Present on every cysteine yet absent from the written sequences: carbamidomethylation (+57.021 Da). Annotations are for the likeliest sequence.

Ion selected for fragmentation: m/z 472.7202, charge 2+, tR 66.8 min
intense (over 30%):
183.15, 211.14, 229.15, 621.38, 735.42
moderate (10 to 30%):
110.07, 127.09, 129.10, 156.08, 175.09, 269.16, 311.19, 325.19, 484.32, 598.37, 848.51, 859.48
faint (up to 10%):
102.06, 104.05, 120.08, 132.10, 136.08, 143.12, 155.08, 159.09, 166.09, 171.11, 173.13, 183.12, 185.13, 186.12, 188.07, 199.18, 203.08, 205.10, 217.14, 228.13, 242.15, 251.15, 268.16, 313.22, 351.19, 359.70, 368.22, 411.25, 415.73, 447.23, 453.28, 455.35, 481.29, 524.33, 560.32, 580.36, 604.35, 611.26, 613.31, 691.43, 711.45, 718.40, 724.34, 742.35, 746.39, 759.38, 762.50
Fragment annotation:
132.10 y1
269.16 y2
453.28 y4
613.31 y5
742.35 y6
203.08 b2
251.15 y2-H2O
724.34 y6-H2O
175.09 a2
102.06 imm. E
104.05 imm. M
110.07 imm. H
Best match: AMECALHL [fairly high, 90%]
Molecular formula: C39H65N11O12S2; Intensity explained: 12%; Bonds covered: 5 of 7; Protein: Ferritin heavy chain (FTH1, P02794); Termini: one end was not made by the enzyme; Residues whose order the peaks leave open: A1-M2, A5-L6

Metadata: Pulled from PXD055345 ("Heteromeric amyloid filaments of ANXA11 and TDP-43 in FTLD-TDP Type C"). The sample was taken from Homo sapiens. Recorded for this sample: material: prefrontal cortex, sarkosyl-insoluble filament extract; clinical group: FTLD-TDP type C; extract: sarkosyl-insoluble, chymotrypsin digest; fraction: 2. The protein sample was treated with chymotrypsin for digestion. The mass spectrometer used was Q Exactive Plus, with HCD as the fragmentation method.